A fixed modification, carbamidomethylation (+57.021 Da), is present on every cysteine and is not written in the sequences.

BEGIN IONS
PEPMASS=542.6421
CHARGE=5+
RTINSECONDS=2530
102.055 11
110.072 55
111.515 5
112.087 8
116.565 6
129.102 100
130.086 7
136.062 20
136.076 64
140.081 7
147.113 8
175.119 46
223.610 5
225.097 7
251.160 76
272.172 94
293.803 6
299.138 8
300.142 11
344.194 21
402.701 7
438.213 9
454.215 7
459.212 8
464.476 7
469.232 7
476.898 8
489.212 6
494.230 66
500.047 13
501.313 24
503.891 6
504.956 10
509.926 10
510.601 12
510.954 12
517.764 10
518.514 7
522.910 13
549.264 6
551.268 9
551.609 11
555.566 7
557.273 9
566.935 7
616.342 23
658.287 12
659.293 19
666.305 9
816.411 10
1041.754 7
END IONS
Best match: no peptide assigned
Precursor neutral mass: 2708.174 Da

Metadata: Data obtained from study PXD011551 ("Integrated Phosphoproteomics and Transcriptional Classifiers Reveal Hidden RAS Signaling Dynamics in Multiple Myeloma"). The analysed material came from Homo sapiens. Sample details: health: multiple myeloma; strain: AMO-1; extract: phosphopeptide enrichment (Fe3+-IMAC). The digesting enzyme was trypsin. Acquired on Q Exactive Plus with HCD.